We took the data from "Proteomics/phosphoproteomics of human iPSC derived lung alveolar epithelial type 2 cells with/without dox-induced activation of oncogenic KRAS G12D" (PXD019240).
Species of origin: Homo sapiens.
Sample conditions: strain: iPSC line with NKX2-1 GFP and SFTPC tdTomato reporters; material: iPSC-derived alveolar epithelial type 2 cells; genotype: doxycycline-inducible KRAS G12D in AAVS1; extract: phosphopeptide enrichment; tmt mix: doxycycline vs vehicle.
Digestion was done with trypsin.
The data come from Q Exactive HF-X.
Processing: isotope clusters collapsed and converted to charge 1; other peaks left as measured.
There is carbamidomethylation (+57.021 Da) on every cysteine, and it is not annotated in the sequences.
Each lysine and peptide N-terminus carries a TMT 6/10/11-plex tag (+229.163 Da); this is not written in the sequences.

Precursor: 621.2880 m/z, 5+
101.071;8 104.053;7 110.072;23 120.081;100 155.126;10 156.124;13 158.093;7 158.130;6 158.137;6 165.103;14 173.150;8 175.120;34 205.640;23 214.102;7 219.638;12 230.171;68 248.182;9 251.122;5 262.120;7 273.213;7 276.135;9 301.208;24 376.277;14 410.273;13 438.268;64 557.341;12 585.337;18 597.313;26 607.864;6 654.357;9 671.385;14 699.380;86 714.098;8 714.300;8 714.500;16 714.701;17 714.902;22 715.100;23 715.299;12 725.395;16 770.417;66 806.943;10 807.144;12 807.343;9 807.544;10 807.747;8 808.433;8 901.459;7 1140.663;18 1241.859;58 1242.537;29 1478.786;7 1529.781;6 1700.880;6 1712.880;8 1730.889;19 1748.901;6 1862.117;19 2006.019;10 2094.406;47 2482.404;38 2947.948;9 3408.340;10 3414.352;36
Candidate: AHFNAMFQPSS(ph)PTRRPGFS(ph)PTSHR (0.35) or AHFNAMFQPS(ph)S(ph)PTRRPGFSPTSHR (0.25) or AHFNAMFQPS(ph)SPTRRPGFS(ph)PTSHR (0.10) or AHFNAMFQPSSPT(ph)RRPGFS(ph)PTSHR (0.10)
Peak identities (top candidate):
101.071;8 [immonium Q] 104.053;7 [immonium M] 110.072;23 [immonium H] 120.081;100 [immonium F] 155.126;10 [?] 156.124;13 [?] 158.093;7 [y1-NH3] 158.130;6 [?] 158.137;6 [?] 165.103;14 [?] 173.150;8 [?] 175.120;34 [y1] 205.640;23 [?] 214.102;7 [?] 219.638;12 [b2^2] 230.171;68 [cleaved tag] 248.182;9 [?] 251.122;5 [?] 262.120;7 [internal FN] 273.213;7 [a1] 276.135;9 [internal FQ] 301.208;24 [b1] 376.277;14 [?] 410.273;13 [a2] 438.268;64 [b2] 557.341;12 [a3] 585.337;18 [b3] 597.313;26 [y5] 607.864;6 [?] 654.357;9 [?] 671.385;14 [a4] 699.380;86 [b4] 714.098;8 [?] 714.300;8 [?] 714.500;16 [?] 714.701;17 [?] 714.902;22 [?] 715.100;23 [?] 715.299;12 [?] 725.395;16 [?] 770.417;66 [b5] 806.943;10 [?] 807.144;12 [?] 807.343;9 [?] 807.544;10 [?] 807.747;8 [?] 808.433;8 [?] 901.459;7 [b6] 1140.663;18 [?] 1241.859;58 [?] 1242.537;29 [?] 1478.786;7 [?] 1529.781;6 [?] 1700.880;6 [?] 1712.880;8 [?] 1730.889;19 [?] 1748.901;6 [?] 1862.117;19 [?] 2006.019;10 [?] 2094.406;47 [?] 2482.404;38 [?] 2947.948;9 [?] 3408.340;10 [?] 3414.352;36 [?]